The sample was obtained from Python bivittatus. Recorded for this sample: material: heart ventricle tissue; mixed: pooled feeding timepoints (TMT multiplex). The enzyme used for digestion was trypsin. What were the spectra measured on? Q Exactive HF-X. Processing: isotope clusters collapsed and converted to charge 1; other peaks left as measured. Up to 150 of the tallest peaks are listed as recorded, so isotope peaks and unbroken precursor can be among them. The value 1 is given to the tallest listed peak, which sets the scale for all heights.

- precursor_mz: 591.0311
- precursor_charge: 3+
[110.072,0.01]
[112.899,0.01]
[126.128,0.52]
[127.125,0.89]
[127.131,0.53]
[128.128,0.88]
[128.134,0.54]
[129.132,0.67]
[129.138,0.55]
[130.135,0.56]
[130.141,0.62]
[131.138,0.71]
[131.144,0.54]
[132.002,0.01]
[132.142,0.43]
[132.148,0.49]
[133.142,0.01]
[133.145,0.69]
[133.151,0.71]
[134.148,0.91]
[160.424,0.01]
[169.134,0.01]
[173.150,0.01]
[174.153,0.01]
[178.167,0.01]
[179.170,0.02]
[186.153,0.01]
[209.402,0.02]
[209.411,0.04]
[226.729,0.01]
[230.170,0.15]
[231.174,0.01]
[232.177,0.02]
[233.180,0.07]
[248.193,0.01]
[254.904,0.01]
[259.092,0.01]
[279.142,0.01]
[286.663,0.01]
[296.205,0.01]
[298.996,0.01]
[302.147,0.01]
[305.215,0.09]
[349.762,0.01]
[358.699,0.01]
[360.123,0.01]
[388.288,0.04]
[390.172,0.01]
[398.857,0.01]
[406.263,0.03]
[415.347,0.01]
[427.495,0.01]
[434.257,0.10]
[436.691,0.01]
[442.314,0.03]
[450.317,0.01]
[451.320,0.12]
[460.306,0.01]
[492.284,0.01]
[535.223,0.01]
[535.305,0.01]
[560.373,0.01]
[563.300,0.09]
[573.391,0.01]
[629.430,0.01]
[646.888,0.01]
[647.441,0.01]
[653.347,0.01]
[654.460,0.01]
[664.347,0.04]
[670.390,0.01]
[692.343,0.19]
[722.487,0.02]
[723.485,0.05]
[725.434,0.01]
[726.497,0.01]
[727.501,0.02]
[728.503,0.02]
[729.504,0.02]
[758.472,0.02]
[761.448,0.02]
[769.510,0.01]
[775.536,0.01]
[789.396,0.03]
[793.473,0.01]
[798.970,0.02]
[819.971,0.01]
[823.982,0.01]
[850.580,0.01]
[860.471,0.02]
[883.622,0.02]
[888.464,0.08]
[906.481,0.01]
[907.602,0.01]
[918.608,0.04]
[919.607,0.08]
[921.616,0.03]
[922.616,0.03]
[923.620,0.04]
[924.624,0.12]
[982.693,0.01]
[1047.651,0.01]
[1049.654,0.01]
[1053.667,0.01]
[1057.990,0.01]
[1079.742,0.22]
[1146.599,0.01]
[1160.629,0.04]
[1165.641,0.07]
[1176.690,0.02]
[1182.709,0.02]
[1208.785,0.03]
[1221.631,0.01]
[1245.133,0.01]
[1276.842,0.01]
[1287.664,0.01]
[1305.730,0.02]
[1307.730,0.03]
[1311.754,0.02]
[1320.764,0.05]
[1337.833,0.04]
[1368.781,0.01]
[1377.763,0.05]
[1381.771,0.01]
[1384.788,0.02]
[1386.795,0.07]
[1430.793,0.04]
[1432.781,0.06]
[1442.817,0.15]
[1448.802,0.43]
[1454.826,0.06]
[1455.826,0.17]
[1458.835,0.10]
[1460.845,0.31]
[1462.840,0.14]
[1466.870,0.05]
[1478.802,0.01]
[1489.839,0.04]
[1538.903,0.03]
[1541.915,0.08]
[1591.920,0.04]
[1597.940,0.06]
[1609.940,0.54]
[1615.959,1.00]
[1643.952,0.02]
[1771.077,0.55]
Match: (tmtpro)-EEEPVK(tmtpro)K(tmtpro) (99%)
Modifications: a TMTpro tag on the N-terminus, a TMTpro tag on K6 and a TMTpro tag on K7
Calculated mass: 1770.0709 Da
Precursor mass error: +0.3 ppm
Explained intensity: 71%
Bonds covered: 6 of 6
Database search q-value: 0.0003
Neutral mass: 1770.071 Da
Order not shown by the fragments: none
Annotated peaks: 126.128 tag reporter | 127.125 tag reporter | 127.131 tag reporter | 128.128 tag reporter | 128.134 tag reporter | 129.132 tag reporter | 129.138 tag reporter | 130.135 tag reporter | 130.141 tag reporter | 131.138 tag reporter | 131.144 tag reporter | 132.142 tag reporter | 132.148 tag reporter | 133.142 tag reporter | 133.145 tag reporter | 133.151 tag reporter | 134.148 tag reporter | 305.215 cleaved tag | 406.263 a_1 | 434.257 b_1 | 442.314 y_2++ | 451.320 y_1 | 535.305 a_2 | 563.300 b_2 | 664.347 a_3 | 692.343 b_3 | 789.396 b_4 | 860.471 a_5 | 883.622 y_2 | 888.464 b_5 | 982.693 y_3 | 1079.742 y_4 | 1208.785 y_5 | 1320.764 b_6 | 1337.833 y_6 | 1771.077 precursor